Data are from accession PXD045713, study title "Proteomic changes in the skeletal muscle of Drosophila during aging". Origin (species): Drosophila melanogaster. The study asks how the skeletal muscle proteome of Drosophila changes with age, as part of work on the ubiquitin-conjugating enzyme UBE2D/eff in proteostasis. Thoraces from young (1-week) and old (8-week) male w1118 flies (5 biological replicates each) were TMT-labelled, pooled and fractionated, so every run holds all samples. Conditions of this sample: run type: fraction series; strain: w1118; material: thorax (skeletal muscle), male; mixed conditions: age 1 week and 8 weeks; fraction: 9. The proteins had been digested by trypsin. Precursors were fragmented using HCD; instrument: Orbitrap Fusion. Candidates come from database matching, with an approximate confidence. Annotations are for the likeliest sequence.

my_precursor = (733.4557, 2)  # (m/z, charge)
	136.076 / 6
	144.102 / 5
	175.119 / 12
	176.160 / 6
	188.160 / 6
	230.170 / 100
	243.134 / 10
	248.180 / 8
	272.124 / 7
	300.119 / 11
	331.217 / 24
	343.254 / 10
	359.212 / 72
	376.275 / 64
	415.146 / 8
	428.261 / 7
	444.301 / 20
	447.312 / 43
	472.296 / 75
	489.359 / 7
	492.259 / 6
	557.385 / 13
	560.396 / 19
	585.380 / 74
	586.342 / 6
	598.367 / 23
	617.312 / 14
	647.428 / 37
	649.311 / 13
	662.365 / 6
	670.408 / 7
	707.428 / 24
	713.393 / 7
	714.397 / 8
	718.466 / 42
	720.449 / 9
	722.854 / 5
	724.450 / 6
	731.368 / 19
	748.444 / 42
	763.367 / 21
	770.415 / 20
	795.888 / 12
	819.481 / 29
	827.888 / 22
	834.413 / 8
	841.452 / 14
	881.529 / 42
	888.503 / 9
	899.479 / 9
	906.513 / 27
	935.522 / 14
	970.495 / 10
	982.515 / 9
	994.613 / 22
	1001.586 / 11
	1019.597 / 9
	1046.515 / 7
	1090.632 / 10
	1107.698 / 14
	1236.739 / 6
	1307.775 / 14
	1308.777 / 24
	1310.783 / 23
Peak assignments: 376.275 = y1 +K[+229.1629]; 447.312 = y2 +A; 560.396 = y3 +L; 647.428 = y4 +S; 718.466 = y5 +A; 881.529 = y6 +Y; 994.613 = y7 +L; 1107.698 = y8 +L; 359.212 = b1 +[+229.1629]-E; 472.296 = b2 +L; 585.380 = b3 +L; 748.444 = b4 +Y; 819.481 = b5 +A; 906.513 = b6 +S; 1019.597 = b7 +L; 1090.632 = b8 +A; 888.503 = b6-H2O; 1001.586 = b7-H2O; 331.217 = a1; 444.301 = a2; 557.385 = a3; 720.449 = a4; 724.450 = prec-H2O^2; 136.076 = immonium Y; 230.170 = cleaved tag
Leading candidate: [+229.1629]-ELLYASLAK[+229.1629]
Est. probability: 0.99
Lower-ranked matches: none
Mods: a TMT 6/10/11-plex tag on the N-terminus and a TMT 6/10/11-plex tag on K9
Formula: C63[13C]8H118N12[15N]2O18
Monoisotopic mass: 1464.8958 Da
Error: +0.7 ppm
Explained intensity: 65%
Bonds covered: 8 of 8
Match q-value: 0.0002
Neutral mass: 1464.897 Da
Order not shown by the fragments: none